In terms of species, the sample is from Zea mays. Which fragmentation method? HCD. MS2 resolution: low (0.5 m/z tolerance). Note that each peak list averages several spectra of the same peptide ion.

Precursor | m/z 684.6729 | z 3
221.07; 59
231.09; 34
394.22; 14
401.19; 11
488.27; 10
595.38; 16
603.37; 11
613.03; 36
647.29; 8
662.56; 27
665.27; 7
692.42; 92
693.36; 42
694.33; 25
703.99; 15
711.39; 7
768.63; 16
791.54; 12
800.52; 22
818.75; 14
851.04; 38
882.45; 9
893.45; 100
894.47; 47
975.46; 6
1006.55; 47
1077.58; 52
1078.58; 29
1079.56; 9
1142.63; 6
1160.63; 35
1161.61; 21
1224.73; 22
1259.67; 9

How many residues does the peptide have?
Its length is 18 residues.

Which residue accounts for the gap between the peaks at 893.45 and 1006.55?
Delta = 113.10; match: leucine or isoleucine (L/I) (residue mass 113.08).

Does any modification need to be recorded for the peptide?
Modified: yes (oxidation on M8).

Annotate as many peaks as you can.
221.07,b2
488.27,b8^2+
595.38,y5
613.03,y11^2+
662.56,y12^2+
692.42,y6
693.36,y6 iso1
711.39,b6-H2O
791.54,y14-H2O^2+
800.52,y14^2+
851.04,y15^2+
893.45,y8
894.47,y8 iso1
975.46,b8
1006.55,y9
1077.58,y10
1078.58,y10 iso1
1224.73,y11

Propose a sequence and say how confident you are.
YGMTEFVM(ox)ALSNPLHGIR
Confidence in the match: 0.99

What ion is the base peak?
m/z 893.45 is labelled y8, which refers to the last 8 residues (SNPLHGIR), charge 1+.

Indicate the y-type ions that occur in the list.
y5, y6, y8, y9, y10, y11, y12, y14 and y15.

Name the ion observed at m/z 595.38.
The signal at m/z 595.38 corresponds to y5, namely the last 5 residues (LHGIR), charge 1+.